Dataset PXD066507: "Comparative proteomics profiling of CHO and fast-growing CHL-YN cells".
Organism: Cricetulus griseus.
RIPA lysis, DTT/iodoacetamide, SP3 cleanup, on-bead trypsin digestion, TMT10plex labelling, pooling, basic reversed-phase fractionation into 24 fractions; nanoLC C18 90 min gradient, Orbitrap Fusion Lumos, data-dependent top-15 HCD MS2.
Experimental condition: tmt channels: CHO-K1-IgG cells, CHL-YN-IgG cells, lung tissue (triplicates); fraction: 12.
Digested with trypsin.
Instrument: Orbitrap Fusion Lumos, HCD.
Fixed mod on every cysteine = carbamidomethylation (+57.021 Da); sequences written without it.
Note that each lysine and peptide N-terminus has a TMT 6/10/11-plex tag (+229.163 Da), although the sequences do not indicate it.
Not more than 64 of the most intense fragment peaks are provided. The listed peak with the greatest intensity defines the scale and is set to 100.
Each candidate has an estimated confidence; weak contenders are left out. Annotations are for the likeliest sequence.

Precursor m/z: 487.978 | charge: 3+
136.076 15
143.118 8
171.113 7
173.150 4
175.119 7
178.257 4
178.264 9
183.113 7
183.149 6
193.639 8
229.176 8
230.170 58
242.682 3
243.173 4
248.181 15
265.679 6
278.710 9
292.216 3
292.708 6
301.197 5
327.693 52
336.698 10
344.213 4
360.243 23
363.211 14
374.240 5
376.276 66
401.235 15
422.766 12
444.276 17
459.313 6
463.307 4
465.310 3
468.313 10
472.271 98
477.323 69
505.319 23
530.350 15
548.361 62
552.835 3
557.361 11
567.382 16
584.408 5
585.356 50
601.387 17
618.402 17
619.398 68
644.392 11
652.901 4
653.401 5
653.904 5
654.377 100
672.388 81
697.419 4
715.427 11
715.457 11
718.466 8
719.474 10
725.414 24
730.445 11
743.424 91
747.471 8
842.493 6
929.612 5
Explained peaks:
* 376.276 = y1
* 230.170 = intact tag
* 505.319 = y2
* 618.402 = y3
* 567.382 = b3-17
* 136.076 = imm(Y)
* 422.766 = b5^2
* 715.457 = y4
* 730.445 = b4-17
* 468.313 = b2-17
* 719.474 = a4
* 747.471 = b4
* 193.639 = b1^2
* 292.708 = b3^2
* 584.408 = b3
* 374.240 = b4^2
* 243.173 = b2^2
Candidate peptides:
- RVVYPLEK	very high, 99%
PTMs: only the fixed ones | Calculated mass: 1460.9121 Da | Explained intensity: 22% | Cleavages seen: 7 of 7
Likely interfering peptide: GGGALSAVAATK (3+, m/z 487.63): b2 344.213, b3 401.235, b4 472.271, y2 477.323, y3 548.361, b5 585.356, y4 619.398, b6 672.388, y5 718.466, b7 743.424, b8 842.493